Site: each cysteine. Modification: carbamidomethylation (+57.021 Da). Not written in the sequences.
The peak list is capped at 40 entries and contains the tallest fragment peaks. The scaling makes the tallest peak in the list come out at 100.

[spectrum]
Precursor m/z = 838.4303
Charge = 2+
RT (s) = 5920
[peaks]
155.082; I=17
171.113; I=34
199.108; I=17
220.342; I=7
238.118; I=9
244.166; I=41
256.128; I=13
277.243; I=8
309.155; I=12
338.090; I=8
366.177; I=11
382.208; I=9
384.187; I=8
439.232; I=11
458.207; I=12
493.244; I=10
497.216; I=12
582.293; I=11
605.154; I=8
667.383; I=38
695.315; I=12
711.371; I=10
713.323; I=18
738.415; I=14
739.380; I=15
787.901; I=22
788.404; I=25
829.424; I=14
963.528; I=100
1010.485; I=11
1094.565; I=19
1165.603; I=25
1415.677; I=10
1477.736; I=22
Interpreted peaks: 244.166 [y2], 667.383 [y7], 738.415 [y8], 963.528 [y10], 1094.565 [y11], 1165.603 [y12], 1477.736 [y16], 739.380 [y16(2+)], 787.901 [y17(2+)], 199.108 [b2], 256.128 [b3], 582.293 [b7], 713.323 [b8], 238.118 [b3-H2O], 493.244 [b6-H2O], 695.315 [b8-H2O], 1415.677 [b16-NH3], 171.113 [a2], 829.424 [precursor-H2O(2+)], 155.082 [int. PG], 309.155 [int. PGPG], 458.207 [int. PGTAM], 788.404 [y17(2+) M+1]
Matches: {"TPGPGTAMPQAPAGPTPK": "99%"}
PTMs: none; Theoretical neutral mass: 1674.8399 Da; Explained intensity: 83%; Cleavages seen: 9 of 17; Observed mass: 1674.846 Da

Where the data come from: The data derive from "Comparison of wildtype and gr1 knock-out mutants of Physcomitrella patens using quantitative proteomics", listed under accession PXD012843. The sample was obtained from Physcomitrium patens. Sample details: material: protonema; treatment: low light; mixed genotypes: wild type background (plastid roGFP2 sensor line) and gr1 knockout. Protein cleavage by trypsin. Instrument: Q Exactive; fragmentation: HCD.